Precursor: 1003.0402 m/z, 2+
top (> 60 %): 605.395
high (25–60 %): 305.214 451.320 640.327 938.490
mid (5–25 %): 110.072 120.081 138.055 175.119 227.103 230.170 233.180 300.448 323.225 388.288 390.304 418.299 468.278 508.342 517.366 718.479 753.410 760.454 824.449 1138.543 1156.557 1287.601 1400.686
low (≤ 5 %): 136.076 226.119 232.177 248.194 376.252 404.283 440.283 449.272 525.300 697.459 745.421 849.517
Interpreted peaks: 451.320 y1 +K(tmtpro), 508.342 y2 +G, 605.395 y3 +P, 718.479 y4 +I, 849.517 y5 +M, 468.278 b1 +(tmtpro)-Y, 525.300 b2 +G, 640.327 b3 +D, 753.410 b4 +L, 824.449 b5 +A, 938.490 b6 +N, 1156.557 b7 +W(diox), 1287.601 b8 +M, 1400.686 b9 +I, 1138.543 b7-H2O, 440.283 a1, 136.076 Y immonium, 305.214 cleaved tag
Match: (tmtpro)-YGDLANW(diox)MIPGK(tmtpro)
Match probability: 90%
Formula: C79[13C]14H143N17[15N]4O25S | Intensity explained: 65% | Bonds covered: 11 of 11

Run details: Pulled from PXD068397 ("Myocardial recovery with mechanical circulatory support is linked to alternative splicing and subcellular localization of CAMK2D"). Species: Homo sapiens. The proteins were cleaved with trypsin. Data acquired on Q Exactive HF-X. Fragment peaks have been charge-reduced to 1+ wherever their charge could be determined.